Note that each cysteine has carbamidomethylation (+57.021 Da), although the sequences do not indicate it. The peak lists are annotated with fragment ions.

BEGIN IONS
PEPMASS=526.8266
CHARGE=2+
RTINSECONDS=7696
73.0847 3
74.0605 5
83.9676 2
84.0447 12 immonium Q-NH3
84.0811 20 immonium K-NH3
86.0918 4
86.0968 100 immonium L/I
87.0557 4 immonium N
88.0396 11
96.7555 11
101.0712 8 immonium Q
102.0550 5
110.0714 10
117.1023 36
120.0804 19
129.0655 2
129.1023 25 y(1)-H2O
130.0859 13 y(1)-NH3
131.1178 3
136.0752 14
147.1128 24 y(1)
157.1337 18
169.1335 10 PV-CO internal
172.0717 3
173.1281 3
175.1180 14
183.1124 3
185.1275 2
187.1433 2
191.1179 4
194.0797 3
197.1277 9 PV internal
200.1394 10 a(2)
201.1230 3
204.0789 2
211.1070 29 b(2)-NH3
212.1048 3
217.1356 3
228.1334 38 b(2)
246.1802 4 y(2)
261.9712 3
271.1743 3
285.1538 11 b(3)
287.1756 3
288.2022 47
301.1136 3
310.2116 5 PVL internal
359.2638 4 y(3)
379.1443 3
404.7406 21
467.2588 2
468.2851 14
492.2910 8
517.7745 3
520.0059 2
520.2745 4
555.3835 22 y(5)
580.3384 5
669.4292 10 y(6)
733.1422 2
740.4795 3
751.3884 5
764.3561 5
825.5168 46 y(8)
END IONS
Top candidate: VQGVNPVLVK - very high, 99%
Modified residues: none
Formula: C48H85N13O13
Mass error: -0.3 ppm
Matched intensity: 55%
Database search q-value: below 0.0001

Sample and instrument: organism=Trichoplax sp. H2. Sample conditions: material: whole animals. Protease: trypsin. Mass spectrometer Q Exactive, fragmentation HCD.